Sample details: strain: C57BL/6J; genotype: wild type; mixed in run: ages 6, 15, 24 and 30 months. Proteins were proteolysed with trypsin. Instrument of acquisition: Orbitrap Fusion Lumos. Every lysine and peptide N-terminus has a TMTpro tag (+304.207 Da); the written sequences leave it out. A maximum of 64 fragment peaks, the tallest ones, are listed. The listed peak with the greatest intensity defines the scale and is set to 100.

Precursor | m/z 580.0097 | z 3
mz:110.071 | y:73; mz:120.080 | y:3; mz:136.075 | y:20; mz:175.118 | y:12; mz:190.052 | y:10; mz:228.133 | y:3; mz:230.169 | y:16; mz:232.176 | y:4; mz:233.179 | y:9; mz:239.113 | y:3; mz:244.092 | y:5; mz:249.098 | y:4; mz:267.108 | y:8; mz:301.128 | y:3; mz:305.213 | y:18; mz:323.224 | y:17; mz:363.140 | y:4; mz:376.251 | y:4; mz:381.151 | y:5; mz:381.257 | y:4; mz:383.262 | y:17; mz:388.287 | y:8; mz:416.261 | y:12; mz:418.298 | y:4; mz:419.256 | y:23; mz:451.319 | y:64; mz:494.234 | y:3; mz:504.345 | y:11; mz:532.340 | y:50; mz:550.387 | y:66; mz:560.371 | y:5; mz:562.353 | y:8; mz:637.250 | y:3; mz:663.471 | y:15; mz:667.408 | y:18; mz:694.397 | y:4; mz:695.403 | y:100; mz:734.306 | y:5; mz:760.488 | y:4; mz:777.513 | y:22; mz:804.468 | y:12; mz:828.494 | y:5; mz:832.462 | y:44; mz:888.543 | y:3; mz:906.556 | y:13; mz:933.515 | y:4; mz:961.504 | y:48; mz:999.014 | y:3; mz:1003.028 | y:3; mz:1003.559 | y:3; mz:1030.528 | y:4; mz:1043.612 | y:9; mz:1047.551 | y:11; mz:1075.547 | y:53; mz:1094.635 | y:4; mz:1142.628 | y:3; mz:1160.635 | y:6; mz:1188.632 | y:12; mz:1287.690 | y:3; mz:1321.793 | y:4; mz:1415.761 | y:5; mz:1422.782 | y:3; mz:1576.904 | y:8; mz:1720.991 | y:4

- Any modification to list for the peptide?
  No, none to report.

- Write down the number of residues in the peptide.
  9 amino acid residues.

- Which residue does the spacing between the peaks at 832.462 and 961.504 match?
  The interval measures 129.042 and matches glutamate (E), residue mass 129.043.

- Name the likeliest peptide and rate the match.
  - NLYHENIVK [very strong, 99%]

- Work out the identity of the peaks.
  imm(H) 110.07 | imm(Y) 136.08 | int. NI 228.13 | int. HE-CO 239.11 | int. EN 244.09 | int. HE-H2O 249.10 | int. HE 267.11 | int. YH 301.13 | tag ion 305.21 | int. HEN-H2O 363.14 | int. HEN 381.15 | b1 419.26 | y1 451.32 | int. HENI 494.23 | a2 504.35 | b2 532.34 | y2 550.39 | y3 663.47 | a3 667.41 | b3 695.40 | y4-NH3 760.49 | y4 777.51 | a4 804.47 | b4 832.46 | y5-H2O 888.54 | y5 906.56 | a5 933.52 | b5 961.50 | y6 1043.61 | a6 1047.55 | b6 1075.55 | a7 1160.64 | b7 1188.63 | b8 1287.69

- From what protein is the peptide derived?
  Tyrosine-protein kinase JAK1 (Jak1, P52332), residues 930 to 938.

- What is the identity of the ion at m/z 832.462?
  Peak at m/z 832.462, assigned b4: the first 4 residues (NLYH), charge 1+.

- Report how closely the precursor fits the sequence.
  Calculated m/z: 580.0096; error: +0.1 ppm.

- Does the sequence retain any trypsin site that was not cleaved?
  Zero missed sites.